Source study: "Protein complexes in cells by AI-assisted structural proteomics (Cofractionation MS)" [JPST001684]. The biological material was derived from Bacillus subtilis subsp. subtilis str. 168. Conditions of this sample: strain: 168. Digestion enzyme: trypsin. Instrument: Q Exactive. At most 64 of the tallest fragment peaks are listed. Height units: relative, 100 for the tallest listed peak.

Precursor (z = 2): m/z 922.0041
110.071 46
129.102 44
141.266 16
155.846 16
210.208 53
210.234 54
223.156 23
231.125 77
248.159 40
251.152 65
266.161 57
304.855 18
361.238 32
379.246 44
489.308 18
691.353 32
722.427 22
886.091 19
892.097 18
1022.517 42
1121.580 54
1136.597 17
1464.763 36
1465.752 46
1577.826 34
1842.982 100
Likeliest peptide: KHLTEIVSLMSDQLTK
Assignment confidence: high
Mods: none
Precursor error: +0.8 ppm
Source protein: Negative regulator of genetic competence ClpC/MecB (clpC, P37571)
Protein positions: 717-732
Organism: Bacillus subtilis
Observed mass: 1841.994 Da
Order not fixed by the main ion series: K1-H2, T4-I6, S8-M10, S11-D12, T15-K16
Fragment matches:
- Imm-H, 110.071
- y1-H2O, 129.102
- int HL-CO, 223.156
- y2, 248.159
- int HL, 251.152
- b2, 266.161
- y3, 361.238
- b3, 379.246
- y4, 489.308
- y6, 691.353
- b6, 722.427
- y9, 1022.517
- y10, 1121.580
- y13, 1464.763
- b13-NH3, 1465.752
- y14, 1577.826